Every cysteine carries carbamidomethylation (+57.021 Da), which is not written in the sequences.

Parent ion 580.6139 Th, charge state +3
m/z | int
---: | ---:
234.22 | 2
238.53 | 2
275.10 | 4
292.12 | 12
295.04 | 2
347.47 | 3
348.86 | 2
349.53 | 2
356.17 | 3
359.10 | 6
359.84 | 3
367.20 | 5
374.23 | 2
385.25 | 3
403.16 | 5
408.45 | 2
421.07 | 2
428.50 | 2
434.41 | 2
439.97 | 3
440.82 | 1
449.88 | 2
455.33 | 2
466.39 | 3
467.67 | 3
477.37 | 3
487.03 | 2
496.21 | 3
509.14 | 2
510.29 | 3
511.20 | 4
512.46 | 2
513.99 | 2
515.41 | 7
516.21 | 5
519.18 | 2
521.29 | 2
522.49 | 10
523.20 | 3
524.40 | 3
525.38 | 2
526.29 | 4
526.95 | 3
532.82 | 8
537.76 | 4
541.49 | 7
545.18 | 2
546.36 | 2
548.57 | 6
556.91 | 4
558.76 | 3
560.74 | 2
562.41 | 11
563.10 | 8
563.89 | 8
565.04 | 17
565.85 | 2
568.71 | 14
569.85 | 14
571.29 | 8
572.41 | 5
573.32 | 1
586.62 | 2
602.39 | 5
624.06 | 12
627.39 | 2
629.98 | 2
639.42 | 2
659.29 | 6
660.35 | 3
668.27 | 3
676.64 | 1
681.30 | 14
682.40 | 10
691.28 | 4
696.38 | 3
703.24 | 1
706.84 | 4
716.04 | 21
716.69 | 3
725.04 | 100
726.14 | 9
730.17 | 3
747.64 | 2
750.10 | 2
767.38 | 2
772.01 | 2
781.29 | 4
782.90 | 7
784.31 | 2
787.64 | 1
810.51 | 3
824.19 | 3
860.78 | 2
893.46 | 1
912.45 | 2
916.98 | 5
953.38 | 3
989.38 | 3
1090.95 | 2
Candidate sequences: {"YKSDSDKQ[+0.9840]QGSGVPSR": 0.90, "YKSDSDKQQ[+0.9840]GSGVPSR": 0.10}
PTMs: deamidation on Q8
Elemental formula: C71H114N22O29
Theoretical neutral mass: 1738.8122 Da
Share of listed intensity explained: 44%
Order taken from the database: Y1-K2, S5-D6, K7-Q8, G12-V13, P14-R16
Annotation for the leading candidate:
- 725.04: y14++
- 716.04: y14-H2O++
- 681.30: y13++
- 569.85: b10++
- 624.06: y12++
- 292.12: b2
- 522.49: y10++ or b15+++
- 571.29: y11-H2O++
- 515.41: y5
- 359.10: y3
- 659.29: y7
- 602.39: y6
- 691.28: b13++
- 953.38: b8
- 660.35: y7 13C
- 696.38: b6

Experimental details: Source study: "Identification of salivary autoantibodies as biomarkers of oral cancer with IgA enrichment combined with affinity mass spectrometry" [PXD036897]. Organism of origin: Homo sapiens. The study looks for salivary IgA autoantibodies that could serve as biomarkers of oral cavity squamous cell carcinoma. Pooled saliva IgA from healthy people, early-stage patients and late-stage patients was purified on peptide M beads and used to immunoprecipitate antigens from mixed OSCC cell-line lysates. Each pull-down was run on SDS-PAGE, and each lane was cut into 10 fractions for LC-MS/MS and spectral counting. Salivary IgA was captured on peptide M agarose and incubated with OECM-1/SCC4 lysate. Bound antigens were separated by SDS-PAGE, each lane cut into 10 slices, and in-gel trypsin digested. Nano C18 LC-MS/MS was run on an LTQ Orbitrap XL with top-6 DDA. The sample: run type: fraction series; strain: OECM-1 and SCC4 cell lysate (mixed); material: antigens immunoprecipitated with salivary IgA; treatment: pull-down with pooled salivary IgA (peptide M beads); extract: SDS-PAGE in-gel tryptic digest; fraction: gel slice 09. The protein sample was treated with trypsin for digestion. Measured on LTQ Orbitrap XL (CID). Expect fragment mass errors of up to 0.5 m/z.